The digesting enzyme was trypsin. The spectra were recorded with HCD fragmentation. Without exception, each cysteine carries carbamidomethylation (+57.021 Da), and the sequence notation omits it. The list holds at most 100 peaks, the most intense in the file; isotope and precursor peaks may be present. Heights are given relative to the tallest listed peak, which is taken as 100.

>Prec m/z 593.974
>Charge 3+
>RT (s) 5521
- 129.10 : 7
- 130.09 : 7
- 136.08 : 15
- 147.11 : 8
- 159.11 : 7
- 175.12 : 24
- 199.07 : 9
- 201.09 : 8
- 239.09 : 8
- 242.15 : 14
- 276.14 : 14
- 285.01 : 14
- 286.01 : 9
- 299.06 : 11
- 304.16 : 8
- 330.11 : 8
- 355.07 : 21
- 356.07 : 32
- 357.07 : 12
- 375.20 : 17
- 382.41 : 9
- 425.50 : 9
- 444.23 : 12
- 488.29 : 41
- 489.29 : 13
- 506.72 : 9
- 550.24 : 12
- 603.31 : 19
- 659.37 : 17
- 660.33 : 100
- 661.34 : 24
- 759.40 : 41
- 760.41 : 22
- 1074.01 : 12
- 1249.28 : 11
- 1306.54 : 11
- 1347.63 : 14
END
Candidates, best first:
1) AGFVSVMSELVGDIAER (prob. 0.99)
Formula: C77H126N20O26S
Calculated mass: 1778.8873 Da
Cleavages seen: 8 of 16
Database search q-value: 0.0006
Residues whose order the peaks leave open: A1-F3, S5-L10, I14-A15
Identified fragments: 660.33 [y6] | 759.40 [y7] | 488.29 [y4] | 661.34 [y6 M+1] | 175.12 [y1] | 760.41 [y7 M+1] | 603.31 [y5] | 375.20 [b4] | 276.14 [b3] | 489.29 [y4 M+1] | 444.23 [b5-H2O] | 304.16 [y2] | 201.09 [internal-AE]